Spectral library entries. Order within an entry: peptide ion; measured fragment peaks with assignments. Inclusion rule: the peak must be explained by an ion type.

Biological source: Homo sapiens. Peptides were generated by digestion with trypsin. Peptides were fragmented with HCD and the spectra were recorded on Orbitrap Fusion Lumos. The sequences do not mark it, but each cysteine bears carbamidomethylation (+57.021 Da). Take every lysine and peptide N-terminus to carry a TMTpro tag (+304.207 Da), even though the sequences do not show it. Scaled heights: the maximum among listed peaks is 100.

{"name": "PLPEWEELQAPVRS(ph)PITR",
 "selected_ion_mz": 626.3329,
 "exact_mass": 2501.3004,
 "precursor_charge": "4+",
 "mz_values": [159.091,199.107,227.102,276.166,305.213,316.128,486.302,487.356,503.264,515.350,538.782,553.823,610.365,659.352,674.886,723.874,739.407,741.444,779.393,788.395,832.446,881.435,896.967,936.950,945.494],
 "intensity_values": [48,10,17,8,24,8,31,31,7,100,9,13,16,17,36,12,37,58,12,11,43,20,19,8,16],
 "annotation": ["imm(W)","int. PE-CO","int. PE","y(2)","tag ion","int. EW","y(4)","a(2)","y(8)++","b(2)","y(9)++","y(10)-H3PO4++","y(11)-H3PO4++","y(11)++","y(12)-H3PO4++","y(12)++","y(13)-H3PO4++","b(4)","y(13)-H2O++","y(13)++","y(14)-H3PO4++","y(14)++","y(15)-H3PO4++","y(15)-H2O++","y(16)-H3PO4++"]}
Est. probability: 99%